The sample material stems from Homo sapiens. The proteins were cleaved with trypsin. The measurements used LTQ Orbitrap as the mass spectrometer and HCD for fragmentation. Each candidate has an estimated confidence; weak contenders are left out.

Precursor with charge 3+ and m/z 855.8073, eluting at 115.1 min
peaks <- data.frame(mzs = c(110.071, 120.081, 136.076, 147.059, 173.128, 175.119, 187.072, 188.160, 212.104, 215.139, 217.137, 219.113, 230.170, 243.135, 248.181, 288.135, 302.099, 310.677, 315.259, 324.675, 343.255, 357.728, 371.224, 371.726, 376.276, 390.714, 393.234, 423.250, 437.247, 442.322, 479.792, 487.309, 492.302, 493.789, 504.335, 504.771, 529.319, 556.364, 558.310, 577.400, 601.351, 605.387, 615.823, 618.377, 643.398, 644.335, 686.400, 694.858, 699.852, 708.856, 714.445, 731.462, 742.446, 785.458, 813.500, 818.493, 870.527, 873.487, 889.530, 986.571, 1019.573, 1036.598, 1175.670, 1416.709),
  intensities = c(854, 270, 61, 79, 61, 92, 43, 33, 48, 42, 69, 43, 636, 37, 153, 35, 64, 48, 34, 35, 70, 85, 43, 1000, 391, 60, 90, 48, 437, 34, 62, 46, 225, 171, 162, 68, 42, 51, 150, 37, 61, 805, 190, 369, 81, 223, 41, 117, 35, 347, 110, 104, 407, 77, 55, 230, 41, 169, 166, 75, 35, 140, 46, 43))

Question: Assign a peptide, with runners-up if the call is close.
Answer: [TMT6plex]-YVLHMIEDGEIFASINQK[TMT6plex]
Est. probability: 0.90

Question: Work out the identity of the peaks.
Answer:
- 376.276: y1
- 504.335: y2
- 618.377: y3
- 731.462: y4
- 818.493: y5
- 889.530: y6
- 1036.598: y7
- 393.234: b1
- 492.302: b2
- 605.387: b3
- 742.446: b4
- 371.726: b4^2+
- 873.487: b5
- 437.247: b5^2+
- 986.571: b6
- 493.789: b6^2+
- 558.310: b7^2+
- 615.823: b8^2+
- 644.335: b9^2+
- 1416.709: b10
- 708.856: b10^2+
- 487.309: y2-17
- 601.351: y3-17
- 1019.573: y7-17
- 699.852: b10-18^2+
- 187.072: internal GE
- 215.139: internal IE-28
- 219.113: internal FA
- 243.135: internal IE
- 302.099: internal EDG
- 110.071: imm(H)
- 120.081: imm(F)
- 136.076: imm(Y)
- 230.170: intact tag

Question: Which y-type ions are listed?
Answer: y1, y2, y3, y4, y5, y6 and y7.

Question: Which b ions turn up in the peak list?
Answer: b1, b2, b3, b4, b5, b6, b7, b8, b9 and b10.